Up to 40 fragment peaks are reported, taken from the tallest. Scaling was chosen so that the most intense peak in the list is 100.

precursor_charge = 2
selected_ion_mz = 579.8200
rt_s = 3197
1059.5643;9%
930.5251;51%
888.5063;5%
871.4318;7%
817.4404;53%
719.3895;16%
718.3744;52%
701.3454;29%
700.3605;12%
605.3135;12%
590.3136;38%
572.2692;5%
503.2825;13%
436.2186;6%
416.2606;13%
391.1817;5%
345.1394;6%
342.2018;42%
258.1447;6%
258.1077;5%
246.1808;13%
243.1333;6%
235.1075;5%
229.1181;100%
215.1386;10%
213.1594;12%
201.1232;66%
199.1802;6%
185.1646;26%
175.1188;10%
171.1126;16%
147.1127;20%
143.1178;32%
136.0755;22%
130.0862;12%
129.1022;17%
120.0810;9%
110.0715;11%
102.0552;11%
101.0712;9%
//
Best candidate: VQ(+0.98)LVQSGAEVK
Probability correct: 99%
Modifications: deamidation on Q2 | Elemental formula: C50H87N13O18 | Calculated monoisotopic mass: 1157.6292 Da | Mass error: -3.2 ppm | Intensity explained: 77% | Precursor neutral mass: 1157.625 Da | Residues whose order the peaks leave open: G7-E9
Matched peaks:
| m/z | ion |
|---|---|
| 229.1181 | b_2 |
| 201.1232 | a_2 |
| 817.4404 | y_8 |
| 718.3744 | y_7 |
| 930.5251 | y_9 |
| 342.2018 | b_3 |
| 590.3136 | y_6 |
| 701.3454 | y_7-NH3 |
| 185.1646 | int(LV-CO) |
| 147.1127 | y_1 |
| 129.1022 | y_1-H2O |
| 246.1808 | y_2 |
| 503.2825 | y_5 |
| 130.0862 | y_1-NH3 |
| 213.1594 | int(LV) |
| 700.3605 | y_7-H2O |
| 102.0552 | imm(E) |
| 215.1386 | int(Q(+0.98)L-CO) |
| 1059.5643 | y_10 |
| 101.0712 | imm(Q) |
| 243.1333 | int(Q(+0.98)L) |
| 345.1394 | int(SGAE) |
| 258.1077 | int(GAE) |

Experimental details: Material from Homo sapiens was analysed. The fragmentation method was HCD.